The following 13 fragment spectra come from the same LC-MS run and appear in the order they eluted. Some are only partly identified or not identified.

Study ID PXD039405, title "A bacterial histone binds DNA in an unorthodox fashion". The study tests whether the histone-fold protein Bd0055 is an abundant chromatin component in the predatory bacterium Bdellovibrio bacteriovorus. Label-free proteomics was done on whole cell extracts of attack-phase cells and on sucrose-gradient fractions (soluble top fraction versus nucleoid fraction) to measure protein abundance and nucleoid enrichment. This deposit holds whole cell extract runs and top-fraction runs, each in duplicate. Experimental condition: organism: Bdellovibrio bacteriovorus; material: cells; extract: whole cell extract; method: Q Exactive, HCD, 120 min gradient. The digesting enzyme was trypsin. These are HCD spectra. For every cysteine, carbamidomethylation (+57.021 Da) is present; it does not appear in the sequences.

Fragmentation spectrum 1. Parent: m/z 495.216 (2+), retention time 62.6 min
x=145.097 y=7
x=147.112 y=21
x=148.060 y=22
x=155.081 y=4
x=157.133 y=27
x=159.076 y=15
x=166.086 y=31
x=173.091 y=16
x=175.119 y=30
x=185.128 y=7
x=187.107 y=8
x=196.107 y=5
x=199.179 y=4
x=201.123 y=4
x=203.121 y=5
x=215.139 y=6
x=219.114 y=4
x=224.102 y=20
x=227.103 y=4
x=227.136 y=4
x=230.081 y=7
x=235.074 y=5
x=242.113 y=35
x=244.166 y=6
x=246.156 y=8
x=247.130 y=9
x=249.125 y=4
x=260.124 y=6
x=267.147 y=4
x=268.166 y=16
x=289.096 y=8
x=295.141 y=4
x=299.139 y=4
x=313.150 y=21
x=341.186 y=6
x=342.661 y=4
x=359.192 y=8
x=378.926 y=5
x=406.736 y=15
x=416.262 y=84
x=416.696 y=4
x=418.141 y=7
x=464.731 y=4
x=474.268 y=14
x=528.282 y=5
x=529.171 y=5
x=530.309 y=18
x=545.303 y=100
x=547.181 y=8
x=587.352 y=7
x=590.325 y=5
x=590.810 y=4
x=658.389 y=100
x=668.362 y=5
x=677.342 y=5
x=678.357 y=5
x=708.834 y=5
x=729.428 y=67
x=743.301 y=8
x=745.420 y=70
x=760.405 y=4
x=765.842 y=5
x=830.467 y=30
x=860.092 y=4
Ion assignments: {"148.060": "y1 +E", "247.130": "y2 +V", "289.096": "b2 +CQ", "418.141": "b3 +E", "547.181": "b4 +E", "743.301": "b6 +PV", "529.171": "b4-H2O"}
Top candidate: CQEEPVVE
Chance of being right: 90%
Next best: -
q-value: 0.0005
Protein: Pyruvate kinase (B9G79_08650, A0A1Z3N867)
Species: Bdellovibrio bacteriovorus

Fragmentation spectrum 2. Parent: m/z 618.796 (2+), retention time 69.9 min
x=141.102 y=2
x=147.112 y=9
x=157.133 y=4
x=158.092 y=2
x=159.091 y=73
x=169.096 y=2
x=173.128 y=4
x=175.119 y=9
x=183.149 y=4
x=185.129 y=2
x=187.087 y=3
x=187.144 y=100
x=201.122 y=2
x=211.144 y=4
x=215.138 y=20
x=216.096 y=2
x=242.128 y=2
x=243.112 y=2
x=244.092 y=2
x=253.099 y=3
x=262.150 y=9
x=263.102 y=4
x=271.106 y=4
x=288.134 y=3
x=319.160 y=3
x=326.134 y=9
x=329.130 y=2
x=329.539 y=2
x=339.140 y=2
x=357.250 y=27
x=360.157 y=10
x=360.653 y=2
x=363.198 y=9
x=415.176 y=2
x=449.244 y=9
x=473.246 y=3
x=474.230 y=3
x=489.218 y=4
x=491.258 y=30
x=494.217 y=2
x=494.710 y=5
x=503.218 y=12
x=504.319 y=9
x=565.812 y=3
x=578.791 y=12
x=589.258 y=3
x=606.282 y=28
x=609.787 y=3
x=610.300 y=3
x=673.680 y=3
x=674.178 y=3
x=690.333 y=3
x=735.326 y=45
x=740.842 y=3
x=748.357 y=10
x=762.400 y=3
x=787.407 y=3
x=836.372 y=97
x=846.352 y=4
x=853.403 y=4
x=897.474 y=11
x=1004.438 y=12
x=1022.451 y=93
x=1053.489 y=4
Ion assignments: {"175.119": "y1 +R", "262.150": "y2 +S", "363.198": "y3 +T", "491.258": "y4 +Q", "606.282": "y5 +D", "735.326": "y6 +E", "836.372": "y7 +T", "1022.451": "y8 +W", "215.138": "b2 +TL", "158.092": "y1-NH3", "473.246": "y4-H2O", "474.230": "y4-NH3", "589.258": "y5-NH3", "1004.438": "y8-H2O", "503.218": "y8-NH3(2+)", "187.144": "a2", "609.787": "precursor-H2O(2+)", "216.096": "DQ-CO internal", "244.092": "DQ internal", "288.134": "WT internal", "159.091": "Imm-W"}
Top candidate: TLWTEDQTSR
Chance of being right: 99%
Next best: -
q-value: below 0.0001

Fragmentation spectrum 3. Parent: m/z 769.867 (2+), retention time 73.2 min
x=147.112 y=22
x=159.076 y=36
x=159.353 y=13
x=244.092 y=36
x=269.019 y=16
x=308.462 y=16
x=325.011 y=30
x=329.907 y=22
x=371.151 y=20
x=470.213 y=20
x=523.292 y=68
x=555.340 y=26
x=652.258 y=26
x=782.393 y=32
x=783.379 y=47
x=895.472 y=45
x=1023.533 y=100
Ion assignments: {"147.112": "y1 +K", "523.292": "y4 +NYV", "782.393": "y6 +CV", "895.472": "y7 +L", "1023.533": "y9 +GA", "159.076": "b2 +SA", "244.092": "NE internal"}
Top candidate: SANENGALCVNYVK
Chance of being right: 90%
Next best: -
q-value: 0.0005
Protein: Glycerol-3-phosphate dehydrogenase (B9G79_17285, A0A1Z3NCN3)
Species: Bdellovibrio bacteriovorus

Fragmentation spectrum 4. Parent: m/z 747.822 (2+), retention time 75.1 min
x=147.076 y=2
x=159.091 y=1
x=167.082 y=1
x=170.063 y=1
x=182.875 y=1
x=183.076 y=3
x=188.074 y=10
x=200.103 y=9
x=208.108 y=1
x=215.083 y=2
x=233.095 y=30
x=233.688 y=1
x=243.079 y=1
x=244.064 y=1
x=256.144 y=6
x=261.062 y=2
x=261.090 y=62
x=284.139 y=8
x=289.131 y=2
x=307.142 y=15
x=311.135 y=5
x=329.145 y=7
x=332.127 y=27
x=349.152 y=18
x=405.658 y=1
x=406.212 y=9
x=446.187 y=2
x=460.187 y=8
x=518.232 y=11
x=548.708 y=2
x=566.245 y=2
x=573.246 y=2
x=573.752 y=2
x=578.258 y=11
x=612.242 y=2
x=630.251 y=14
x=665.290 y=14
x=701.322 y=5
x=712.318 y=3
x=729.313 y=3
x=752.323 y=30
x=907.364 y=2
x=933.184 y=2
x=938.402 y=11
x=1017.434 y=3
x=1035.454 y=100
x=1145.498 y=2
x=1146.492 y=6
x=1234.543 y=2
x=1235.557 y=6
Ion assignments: {"307.142": "y2 +CK", "406.212": "y3 +V", "578.258": "y5 +GD", "665.290": "y6 +S", "752.323": "y7 +S", "938.402": "y8 +W", "1035.454": "y9 +P", "518.232": "y9(2+)", "1234.543": "y11 +AQ", "261.090": "b2 +ME", "332.127": "b3 +A", "460.187": "b4 +Q", "289.131": "y2-H2O", "1145.498": "y10-H2O", "1146.492": "y10-NH3", "573.752": "y10-NH3(2+)", "243.079": "b2-H2O", "233.095": "a2", "200.103": "AQ internal", "256.144": "PW-CO internal", "284.139": "PW internal", "311.135": "EAQ-H2O internal", "329.145": "EAQ internal", "630.251": "PWSSGD internal", "159.091": "Imm-W"}
Top candidate: MEAQPWSSGDVCK
Chance of being right: 99%
Next best: -
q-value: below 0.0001
Protein: AMP-ligase (Bd3151, Q6MIK4)
Species: Bdellovibrio bacteriovorus

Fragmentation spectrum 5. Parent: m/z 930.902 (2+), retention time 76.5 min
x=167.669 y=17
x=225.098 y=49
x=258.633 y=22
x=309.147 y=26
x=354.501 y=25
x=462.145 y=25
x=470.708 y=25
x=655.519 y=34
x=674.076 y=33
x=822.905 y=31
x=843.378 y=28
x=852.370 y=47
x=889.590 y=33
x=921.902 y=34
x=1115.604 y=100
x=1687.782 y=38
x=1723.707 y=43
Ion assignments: {"1723.707": "y14", "225.098": "b2 +HS", "921.902": "precursor-H2O(2+)"}
Top candidate: HSCDYWTGTVYTTNR
Chance of being right: 60%
Next best: -

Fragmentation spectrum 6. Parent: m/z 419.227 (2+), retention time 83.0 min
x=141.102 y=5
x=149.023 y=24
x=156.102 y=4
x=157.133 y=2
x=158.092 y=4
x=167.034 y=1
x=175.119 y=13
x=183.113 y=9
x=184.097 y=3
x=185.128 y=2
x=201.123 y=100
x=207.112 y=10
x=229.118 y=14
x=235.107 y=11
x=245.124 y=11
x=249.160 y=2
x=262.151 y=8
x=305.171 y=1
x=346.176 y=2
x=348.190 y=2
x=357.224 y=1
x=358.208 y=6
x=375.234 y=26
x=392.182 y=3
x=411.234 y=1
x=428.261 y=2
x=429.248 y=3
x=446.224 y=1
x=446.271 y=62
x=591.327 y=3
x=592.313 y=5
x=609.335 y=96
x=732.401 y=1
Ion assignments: {"175.119": "y1 +R", "262.151": "y2 +S", "375.234": "y3 +L", "446.271": "y4 +A", "609.335": "y5 +Y", "305.171": "y5(2+)", "229.118": "b2 +DL", "392.182": "b3 +Y", "158.092": "y1-NH3", "245.124": "y2-NH3", "357.224": "y3-H2O", "358.208": "y3-NH3", "428.261": "y4-H2O", "429.248": "y4-NH3", "591.327": "y5-H2O", "592.313": "y5-NH3", "201.123": "a2", "157.133": "AL-CO internal", "185.128": "AL internal", "207.112": "YA-CO internal", "235.107": "YA internal", "348.190": "LYA internal"}
Top candidate: DLYALSR
Chance of being right: 99%
Next best: -
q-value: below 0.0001

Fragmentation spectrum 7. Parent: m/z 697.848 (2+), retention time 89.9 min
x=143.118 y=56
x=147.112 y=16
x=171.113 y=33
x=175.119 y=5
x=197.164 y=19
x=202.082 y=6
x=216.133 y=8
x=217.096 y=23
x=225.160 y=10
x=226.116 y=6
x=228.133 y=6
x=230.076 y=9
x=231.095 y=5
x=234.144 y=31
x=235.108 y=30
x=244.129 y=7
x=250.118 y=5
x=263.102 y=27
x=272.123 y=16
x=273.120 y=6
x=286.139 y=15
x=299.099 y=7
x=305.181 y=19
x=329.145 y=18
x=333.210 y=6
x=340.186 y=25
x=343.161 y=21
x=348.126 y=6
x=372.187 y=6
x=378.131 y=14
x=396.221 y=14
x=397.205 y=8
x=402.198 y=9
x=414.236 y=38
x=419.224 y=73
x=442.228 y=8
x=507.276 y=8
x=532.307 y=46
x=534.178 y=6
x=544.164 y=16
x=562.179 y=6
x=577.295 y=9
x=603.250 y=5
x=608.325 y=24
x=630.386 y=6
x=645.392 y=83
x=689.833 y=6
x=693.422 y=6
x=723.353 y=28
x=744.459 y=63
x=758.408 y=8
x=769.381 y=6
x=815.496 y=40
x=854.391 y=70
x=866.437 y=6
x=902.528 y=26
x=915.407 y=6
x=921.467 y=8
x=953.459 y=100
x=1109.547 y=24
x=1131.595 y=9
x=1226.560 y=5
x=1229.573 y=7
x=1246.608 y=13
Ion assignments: {"147.112": "y1 +K", "234.144": "y2 +S", "333.210": "y3 +V", "507.276": "y5 +SS", "608.325": "y6 +T", "723.353": "y7 +D", "854.391": "y8 +M", "953.459": "y9 +V", "1109.547": "y11 +GV", "171.113": "b2 +GL", "286.139": "b3 +D", "343.161": "b4 +G", "442.228": "b5 +V", "216.133": "y2-H2O", "143.118": "a2", "414.236": "a5", "272.123": "DGV internal"}
Top candidate: GLDGVVMDTSSVSK
Chance of being right: 99%
Next best: -
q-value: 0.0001
Protein: Citrate synthase (B9G79_06715, A0A1Z3N722)
Species: Bdellovibrio bacteriovorus

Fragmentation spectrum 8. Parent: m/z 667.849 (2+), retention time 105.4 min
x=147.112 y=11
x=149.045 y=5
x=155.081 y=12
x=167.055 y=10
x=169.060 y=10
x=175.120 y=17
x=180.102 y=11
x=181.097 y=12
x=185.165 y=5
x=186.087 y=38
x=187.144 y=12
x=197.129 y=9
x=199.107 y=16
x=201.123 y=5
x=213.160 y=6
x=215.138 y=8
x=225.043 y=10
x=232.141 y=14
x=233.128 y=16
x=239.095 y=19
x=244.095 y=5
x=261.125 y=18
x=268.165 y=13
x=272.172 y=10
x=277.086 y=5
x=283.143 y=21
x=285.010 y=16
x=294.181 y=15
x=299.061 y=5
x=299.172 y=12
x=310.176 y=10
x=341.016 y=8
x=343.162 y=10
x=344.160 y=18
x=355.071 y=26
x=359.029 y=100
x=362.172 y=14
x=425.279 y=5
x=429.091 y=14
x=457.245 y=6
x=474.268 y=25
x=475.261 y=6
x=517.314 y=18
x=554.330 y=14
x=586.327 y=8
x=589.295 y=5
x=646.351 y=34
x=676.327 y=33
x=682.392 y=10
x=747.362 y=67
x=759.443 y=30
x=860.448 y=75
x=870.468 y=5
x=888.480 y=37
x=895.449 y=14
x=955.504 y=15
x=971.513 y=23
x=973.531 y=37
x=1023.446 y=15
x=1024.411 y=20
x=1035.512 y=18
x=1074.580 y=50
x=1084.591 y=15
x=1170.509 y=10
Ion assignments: {"175.120": "y1 +R", "232.141": "y2 +G", "474.268": "y4 +LE", "589.295": "y5 +D", "676.327": "y6 +S", "747.362": "y7 +A", "860.448": "y8 +L", "973.531": "y9 +I", "1074.580": "y10 +T", "586.327": "y11(2+) +P", "261.125": "b2 +YP", "362.172": "b3 +T", "475.261": "b4 +I", "344.160": "b3-H2O", "457.245": "b4-H2O", "233.128": "a2", "425.279": "PTIL internal"}
Top candidate: YPTILASDLEGR
Chance of being right: 99%
Next best: -
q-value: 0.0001
Protein: Porin (B9G79_15525, A0A1Z3NBM3)
Species: Bdellovibrio bacteriovorus
Apparently also in the isolation window: GPILCLAGPPGVGK (2+), giving y1 147.112, b2 155.081, b3 268.165, y6 554.330, y8 682.392, y10 955.504

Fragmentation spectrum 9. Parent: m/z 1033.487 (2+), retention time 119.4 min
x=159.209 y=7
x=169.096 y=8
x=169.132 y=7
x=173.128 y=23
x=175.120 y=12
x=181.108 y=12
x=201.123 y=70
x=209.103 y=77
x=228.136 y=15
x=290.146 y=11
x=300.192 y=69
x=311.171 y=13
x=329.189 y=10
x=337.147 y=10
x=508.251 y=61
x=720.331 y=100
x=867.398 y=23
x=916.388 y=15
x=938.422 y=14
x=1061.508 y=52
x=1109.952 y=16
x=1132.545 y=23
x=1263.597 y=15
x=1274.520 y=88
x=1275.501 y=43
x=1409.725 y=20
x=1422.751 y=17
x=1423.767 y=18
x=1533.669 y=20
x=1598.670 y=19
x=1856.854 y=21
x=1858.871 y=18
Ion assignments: {"175.120": "y1 +R", "290.146": "y2 +D", "508.251": "y4 +FA", "720.331": "y6 +PD", "867.398": "y7 +F", "201.123": "b2 +TV", "300.192": "b3 +V", "173.128": "a2", "228.136": "VAG internal"}
Top candidate: TVVVAGPENM[+15.9949]NAFPDFADR
Chance of being right: 90%
Next best: -
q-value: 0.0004
Protein: NADH dehydrogenase subunit (B9G79_03950, A0A1Z3N5N0)
Species: Bdellovibrio bacteriovorus

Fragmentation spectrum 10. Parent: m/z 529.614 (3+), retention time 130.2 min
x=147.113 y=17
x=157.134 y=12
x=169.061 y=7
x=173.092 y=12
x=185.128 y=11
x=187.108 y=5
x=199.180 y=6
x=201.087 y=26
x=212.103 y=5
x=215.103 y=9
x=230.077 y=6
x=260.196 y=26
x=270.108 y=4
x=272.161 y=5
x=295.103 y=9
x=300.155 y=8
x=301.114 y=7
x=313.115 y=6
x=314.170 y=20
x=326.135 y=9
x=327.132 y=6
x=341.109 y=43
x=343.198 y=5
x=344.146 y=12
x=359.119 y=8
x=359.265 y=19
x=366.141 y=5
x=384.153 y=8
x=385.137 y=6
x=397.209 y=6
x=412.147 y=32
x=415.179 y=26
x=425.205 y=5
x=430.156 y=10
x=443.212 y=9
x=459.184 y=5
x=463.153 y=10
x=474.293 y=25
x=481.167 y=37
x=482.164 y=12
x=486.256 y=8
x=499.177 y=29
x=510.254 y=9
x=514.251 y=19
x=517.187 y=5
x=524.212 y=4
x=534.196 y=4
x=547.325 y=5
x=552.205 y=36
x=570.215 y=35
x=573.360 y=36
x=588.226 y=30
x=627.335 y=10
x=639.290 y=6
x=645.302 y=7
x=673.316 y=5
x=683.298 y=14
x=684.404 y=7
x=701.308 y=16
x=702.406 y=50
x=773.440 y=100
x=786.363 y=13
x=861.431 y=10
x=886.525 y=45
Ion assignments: {"147.113": "y1 +K", "260.196": "y2 +L", "359.265": "y3 +V", "474.293": "y4 +D", "573.360": "y5 +V", "702.406": "y6 +E", "773.440": "y7 +A", "886.525": "y8 +L", "359.119": "b4", "430.156": "b5 +A", "517.187": "b6 +S", "588.226": "b7 +A", "701.308": "b8 +I", "169.061": "b2-H2O", "341.109": "b4-H2O", "412.147": "b5-H2O", "499.177": "b6-H2O", "570.215": "b7-H2O", "683.298": "b8-H2O", "673.316": "a8", "157.134": "AI-CO internal", "173.092": "AE-CO internal", "185.128": "AI internal", "187.108": "VD-CO internal", "201.087": "AE internal", "215.103": "VD internal", "230.077": "GGD internal", "272.161": "SAI internal", "300.155": "AEV internal", "301.114": "GGDA internal", "314.170": "LAE internal", "326.135": "EVD-H2O internal", "343.198": "ASAI internal", "344.146": "EVD internal", "415.179": "AEVD internal", "443.212": "EVDV internal"}
Top candidate: EGGDASAILAEVDVLK
Chance of being right: 99%
Next best: -
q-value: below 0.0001
Protein: Serine--tRNA ligase (serS, Q6MRK1)
Species: Bdellovibrio bacteriovorus

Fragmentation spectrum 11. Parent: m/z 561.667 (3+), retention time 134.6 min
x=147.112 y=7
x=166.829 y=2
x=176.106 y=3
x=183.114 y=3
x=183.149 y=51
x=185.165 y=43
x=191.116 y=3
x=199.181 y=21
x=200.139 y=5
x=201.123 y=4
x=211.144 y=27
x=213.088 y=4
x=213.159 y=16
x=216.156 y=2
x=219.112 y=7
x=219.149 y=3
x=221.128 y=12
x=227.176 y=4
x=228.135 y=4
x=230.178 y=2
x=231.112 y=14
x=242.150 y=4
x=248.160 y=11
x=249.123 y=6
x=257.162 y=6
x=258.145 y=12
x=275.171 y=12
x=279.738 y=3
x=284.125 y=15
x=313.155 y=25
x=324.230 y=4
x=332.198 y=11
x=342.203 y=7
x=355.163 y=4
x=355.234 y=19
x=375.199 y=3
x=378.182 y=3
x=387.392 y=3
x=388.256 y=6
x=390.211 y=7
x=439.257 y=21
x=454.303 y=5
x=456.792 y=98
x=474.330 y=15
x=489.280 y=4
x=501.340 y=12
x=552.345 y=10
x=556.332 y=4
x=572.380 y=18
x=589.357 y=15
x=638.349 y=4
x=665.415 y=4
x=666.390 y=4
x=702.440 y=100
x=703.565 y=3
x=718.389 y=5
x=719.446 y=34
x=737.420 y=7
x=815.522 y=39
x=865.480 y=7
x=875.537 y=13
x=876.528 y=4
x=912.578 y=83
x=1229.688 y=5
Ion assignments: {"147.112": "y1 +K", "275.171": "y2 +Q", "388.256": "y3 +I", "501.340": "y4 +L", "572.380": "y5 +A", "719.446": "y6 +F", "875.537": "y8 +GV", "1229.688": "y12", "227.176": "b2 +LI", "355.234": "b3 +Q", "454.303": "b4 +V", "666.390": "b6 +PD", "737.420": "b7 +A", "865.480": "b9 +AG", "257.162": "y2-H2O", "258.145": "y2-NH3", "199.181": "a2", "228.135": "AGV internal", "284.125": "PDA internal", "332.198": "FAL internal", "355.163": "PDAA internal"}
Top candidate: LIQVPDAAGVFALIQK
Chance of being right: 99%
Next best: -
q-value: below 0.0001
Protein: Polar amino acid transport system substrate-binding protein (Bd3573, Q6MHH1)
Species: Bdellovibrio bacteriovorus

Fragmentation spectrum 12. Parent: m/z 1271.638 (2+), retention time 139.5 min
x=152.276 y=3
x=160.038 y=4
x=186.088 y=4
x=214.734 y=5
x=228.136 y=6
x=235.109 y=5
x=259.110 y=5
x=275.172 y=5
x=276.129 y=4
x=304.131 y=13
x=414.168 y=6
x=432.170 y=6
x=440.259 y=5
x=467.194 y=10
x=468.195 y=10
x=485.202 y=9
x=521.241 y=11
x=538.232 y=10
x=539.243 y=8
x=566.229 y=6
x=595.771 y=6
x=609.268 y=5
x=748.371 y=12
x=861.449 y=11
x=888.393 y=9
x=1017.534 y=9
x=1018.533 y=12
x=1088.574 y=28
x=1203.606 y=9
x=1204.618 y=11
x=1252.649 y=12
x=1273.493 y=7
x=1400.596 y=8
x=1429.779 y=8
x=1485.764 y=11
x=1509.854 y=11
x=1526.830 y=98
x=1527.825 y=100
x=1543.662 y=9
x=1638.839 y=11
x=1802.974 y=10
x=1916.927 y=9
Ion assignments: {"275.172": "y3 +GAK", "521.241": "y5 +MD", "748.371": "y7 +NI", "861.449": "y8 +L", "1017.534": "y10 +GV", "1088.574": "y11 +A", "1203.606": "y12 +D", "1429.779": "y14 +LL", "1526.830": "y15 +P", "485.202": "b4", "888.393": "b8", "304.131": "b3-H2O", "467.194": "b4-H2O", "538.232": "b5-H2O", "609.268": "b6-H2O", "186.088": "AN internal", "228.136": "LN internal", "235.109": "YA internal", "414.168": "SYY internal", "1204.618": "y12 13C", "1527.825": "y15 13C"}
Top candidate: ASYYAANFQPLLDAGVLNIMDGAK
Chance of being right: 90%
Next best: -
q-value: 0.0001
Protein: Putative metal-dependent hydrolase (Bd2896, Q6MJ87)
Species: Bdellovibrio bacteriovorus

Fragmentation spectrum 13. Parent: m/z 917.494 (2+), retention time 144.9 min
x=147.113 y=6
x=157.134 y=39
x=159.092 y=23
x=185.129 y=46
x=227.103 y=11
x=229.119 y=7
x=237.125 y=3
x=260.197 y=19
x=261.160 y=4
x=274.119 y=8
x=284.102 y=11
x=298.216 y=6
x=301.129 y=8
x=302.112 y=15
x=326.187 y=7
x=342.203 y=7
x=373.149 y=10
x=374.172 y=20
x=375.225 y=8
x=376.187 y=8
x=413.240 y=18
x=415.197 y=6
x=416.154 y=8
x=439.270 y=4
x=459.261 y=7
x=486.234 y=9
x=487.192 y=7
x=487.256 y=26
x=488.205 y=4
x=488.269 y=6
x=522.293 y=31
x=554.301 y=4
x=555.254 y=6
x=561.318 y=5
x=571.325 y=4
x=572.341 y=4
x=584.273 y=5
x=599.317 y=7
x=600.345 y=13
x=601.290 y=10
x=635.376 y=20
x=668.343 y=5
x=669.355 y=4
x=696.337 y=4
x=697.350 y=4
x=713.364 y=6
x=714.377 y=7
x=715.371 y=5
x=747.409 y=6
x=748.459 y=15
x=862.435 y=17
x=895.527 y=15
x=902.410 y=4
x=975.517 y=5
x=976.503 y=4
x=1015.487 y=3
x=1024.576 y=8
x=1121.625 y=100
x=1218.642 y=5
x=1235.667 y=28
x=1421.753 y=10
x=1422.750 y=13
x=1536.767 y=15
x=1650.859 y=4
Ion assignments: {"147.113": "y1 +K", "260.197": "y2 +L", "375.225": "y3 +D", "522.293": "y4 +F", "635.376": "y5 +I", "748.459": "y6 +L", "895.527": "y7 +F", "1024.576": "y8 +E", "1121.625": "y9 +P", "561.318": "y9(2+)", "1235.667": "y10 +N", "1421.753": "y11 +W", "1536.767": "y12 +D", "185.129": "b2 +AL", "298.216": "b3 +I", "413.240": "b4 +D", "599.317": "b5 +W", "713.364": "b6 +N", "439.270": "y7-H2O(2+)", "1218.642": "y10-NH3", "696.337": "b6-NH3", "157.134": "a2", "571.325": "a5", "227.103": "PE internal", "229.119": "ID internal", "261.160": "FL internal", "274.119": "DW-CO internal", "301.129": "WN internal", "302.112": "DW internal", "342.203": "LID internal", "374.172": "PEF internal", "376.187": "IFD internal", "415.197": "IDW internal", "416.154": "DWN internal", "487.256": "PEFL internal", "747.409": "PEFLIF internal", "159.092": "Imm-W", "1422.750": "y11 13C"}
Top candidate: ALIDWNPEFLIFDLK
Chance of being right: 99%
Next best: -
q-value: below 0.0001
Protein: Uncharacterized protein (Bd0991, Q6MP73)
Species: Bdellovibrio bacteriovorus